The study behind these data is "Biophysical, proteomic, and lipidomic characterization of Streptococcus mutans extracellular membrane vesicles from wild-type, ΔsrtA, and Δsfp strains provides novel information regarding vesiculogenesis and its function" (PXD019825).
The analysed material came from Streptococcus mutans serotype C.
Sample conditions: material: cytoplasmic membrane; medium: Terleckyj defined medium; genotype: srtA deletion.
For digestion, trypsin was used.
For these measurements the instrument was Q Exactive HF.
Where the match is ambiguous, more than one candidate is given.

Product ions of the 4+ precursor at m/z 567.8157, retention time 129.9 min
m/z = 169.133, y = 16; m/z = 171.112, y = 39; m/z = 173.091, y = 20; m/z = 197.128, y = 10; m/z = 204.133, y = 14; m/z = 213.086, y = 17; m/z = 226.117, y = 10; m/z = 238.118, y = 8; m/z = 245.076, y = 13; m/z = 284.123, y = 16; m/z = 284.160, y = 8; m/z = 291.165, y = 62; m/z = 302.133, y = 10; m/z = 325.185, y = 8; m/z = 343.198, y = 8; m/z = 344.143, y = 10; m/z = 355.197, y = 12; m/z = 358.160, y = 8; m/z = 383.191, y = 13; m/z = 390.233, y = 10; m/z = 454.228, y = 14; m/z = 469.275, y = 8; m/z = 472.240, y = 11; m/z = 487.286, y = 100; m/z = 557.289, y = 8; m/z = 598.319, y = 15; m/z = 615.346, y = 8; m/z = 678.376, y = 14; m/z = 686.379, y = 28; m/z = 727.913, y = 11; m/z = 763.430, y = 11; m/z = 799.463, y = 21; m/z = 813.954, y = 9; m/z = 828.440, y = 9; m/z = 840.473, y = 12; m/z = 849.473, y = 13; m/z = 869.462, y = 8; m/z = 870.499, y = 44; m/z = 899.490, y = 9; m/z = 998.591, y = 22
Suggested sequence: GIETAVATAVDELKAIAQPVSGK (0.99)
Mods: none | Calculated mass: 2267.2373 Da | Error: -1.6 ppm | Explained intensity: 90% | Backbone bonds with an ion: 16 of 22 | Organism: Streptococcus mutans | Precursor neutral mass: 2267.234 Da | Residues the ladder does not order: G1-I2, E3-A5, D11-L13, G22-K23
Matched peaks:
| m/z | ion |
|---|---|
| 487.286 | y5 |
| 291.165 | y3 |
| 870.499 | y9 |
| 171.112 | b2 |
| 686.379 | y7 |
| 998.591 | y10 |
| 799.463 | y8 |
| 173.091 | int TA |
| 284.123 | int ETA-H2O |
| 169.133 | int PV-CO |
| 598.319 | y6-NH3 |
| 204.133 | y2 |
| 678.376 | y13++ |
| 454.228 | b5-H2O |
| 245.076 | int DE |
| 383.191 | b4-H2O |
| 849.473 | y17++ |
| 840.473 | y17-H2O++ |
| 472.240 | b5 |
| 763.430 | y15++ |
| 727.913 | y14++ |
| 302.133 | int ETA |
| 226.117 | int QP |
| 390.233 | y4 |
| 344.143 | int VDE |
| 197.128 | int PV |
| 813.954 | y16++ |
| 469.275 | y5-H2O |
| 325.185 | int QPV |
| 284.160 | int PVS |
| 343.198 | int TAVA |
| 358.160 | int DEL |
| 615.346 | y6 |